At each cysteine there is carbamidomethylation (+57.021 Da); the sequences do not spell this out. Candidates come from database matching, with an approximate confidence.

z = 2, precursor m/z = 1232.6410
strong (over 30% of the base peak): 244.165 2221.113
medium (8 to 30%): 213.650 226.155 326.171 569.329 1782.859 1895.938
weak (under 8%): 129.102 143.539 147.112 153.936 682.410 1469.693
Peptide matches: {"IREYFGQFGEIEAIELPIDPK": "90%"}
Modifications: none
Error: -0.5 ppm
Matched intensity: 88%
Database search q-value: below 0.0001
Taxon: Mus musculus
Order taken from the database: I1-E12, A13-E15, P17-D19
Peak labels: 244.165 y2 | 2221.113 b19 | 569.329 y5 | 1895.938 b16 | 226.155 y2-H2O | 326.171 int. PID | 1782.859 b15 | 682.410 y6 | 147.112 y1 | 129.102 y1-H2O | 1469.693 b12

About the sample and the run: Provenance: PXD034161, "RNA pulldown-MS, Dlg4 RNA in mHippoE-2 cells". Sampled organism(s): Mus musculus. Recorded for this sample: strain: mHippoE-2; material: hippocampal cell line lysate; extract: RNA pulldown, streptavidin-agarose, biotin elution. Protease: trypsin. The experiment used Q Exactive HF as its mass spectrometer.